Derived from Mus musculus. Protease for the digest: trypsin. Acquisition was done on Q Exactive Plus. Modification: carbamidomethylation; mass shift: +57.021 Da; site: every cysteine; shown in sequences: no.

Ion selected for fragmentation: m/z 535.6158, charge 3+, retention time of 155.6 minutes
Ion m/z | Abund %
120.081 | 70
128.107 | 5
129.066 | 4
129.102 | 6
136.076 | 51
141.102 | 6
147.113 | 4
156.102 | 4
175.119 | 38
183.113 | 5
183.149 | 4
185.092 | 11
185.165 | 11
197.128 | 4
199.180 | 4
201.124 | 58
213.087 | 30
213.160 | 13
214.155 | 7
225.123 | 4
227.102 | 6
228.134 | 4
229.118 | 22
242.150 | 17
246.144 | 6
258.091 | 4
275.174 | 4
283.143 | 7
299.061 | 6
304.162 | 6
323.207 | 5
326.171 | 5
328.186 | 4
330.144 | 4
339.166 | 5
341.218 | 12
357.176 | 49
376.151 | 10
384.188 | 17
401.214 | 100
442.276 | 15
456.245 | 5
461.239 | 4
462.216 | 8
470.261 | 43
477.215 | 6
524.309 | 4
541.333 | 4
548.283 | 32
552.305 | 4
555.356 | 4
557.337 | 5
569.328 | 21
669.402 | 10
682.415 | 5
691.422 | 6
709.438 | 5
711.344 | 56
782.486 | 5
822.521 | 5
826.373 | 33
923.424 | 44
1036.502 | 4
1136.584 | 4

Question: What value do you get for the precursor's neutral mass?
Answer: 1603.826 Da, obtained as 3 × (m/z − 1.00728).

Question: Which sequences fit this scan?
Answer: DLQLVLPDYFPER (0.99)

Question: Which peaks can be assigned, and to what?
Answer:
120.081	F immonium
136.076	Y immonium
175.119	y1+
185.092	internal PD-CO
185.165	internal LV-CO
201.124	a2+
213.087	internal PD
213.160	internal LV
214.155	internal LQ-CO
227.102	internal PE
229.118	b2+
242.150	internal LQ
304.162	y2+
326.171	internal LPD
339.166	b3-H2O+
341.218	internal QLV
357.176	b3+
376.151	internal PDY
384.188	y3-NH3+
401.214	y3+
462.216	y7++
470.261	b4+
541.333	a5+
548.283	y4+
552.305	b5-NH3+
569.328	b5+
682.415	b6+
711.344	y5+
826.373	y6+
923.424	y7+
1036.502	y8+

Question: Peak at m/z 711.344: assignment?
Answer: The identity of the m/z 711.344 peak is y5+: the last 5 residues (YFPER), charge 1+.

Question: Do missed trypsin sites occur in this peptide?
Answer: Missed cleavages: none.